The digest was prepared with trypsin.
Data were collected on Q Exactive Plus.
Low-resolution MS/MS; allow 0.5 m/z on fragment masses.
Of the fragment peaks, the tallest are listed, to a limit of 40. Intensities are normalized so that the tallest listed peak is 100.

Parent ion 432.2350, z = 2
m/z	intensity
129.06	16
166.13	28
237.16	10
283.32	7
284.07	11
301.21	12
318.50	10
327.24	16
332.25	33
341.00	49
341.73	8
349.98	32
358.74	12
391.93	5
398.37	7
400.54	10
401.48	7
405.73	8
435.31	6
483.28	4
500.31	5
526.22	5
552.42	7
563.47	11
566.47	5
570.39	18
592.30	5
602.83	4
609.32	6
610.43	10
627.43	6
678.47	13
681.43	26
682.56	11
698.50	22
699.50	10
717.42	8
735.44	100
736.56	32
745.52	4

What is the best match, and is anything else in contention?
  KGDKPTAF 0.99

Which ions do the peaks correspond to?
* 735.44 = y7
* 349.98 = b7++
* 736.56 = y7 M+1
* 166.13 = y1
* 681.43 = b7-NH3
* 698.50 = b7
* 678.47 = y6
* 301.21 = b3
* 284.07 = b3-NH3
* 563.47 = y5
* 682.56 = b7-NH3 M+1
* 699.50 = b7 M+1
* 610.43 = b6-NH3
* 237.16 = y2
* 717.42 = y7-H2O
* 283.32 = b3-H2O
* 435.31 = y4
* 627.43 = b6
* 609.32 = b6-H2O
* 526.22 = b5

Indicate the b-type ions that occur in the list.
b3, b5, b6 and b7.

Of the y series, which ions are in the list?
y1, y2, y4, y5, y6 and y7.

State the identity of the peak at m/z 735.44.
It is y7 at m/z 735.44: the last 7 residues (GDKPTAF), charge 1+.

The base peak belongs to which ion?
Ion y7 is the peak at m/z 735.44: the last 7 residues (GDKPTAF), charge 1+.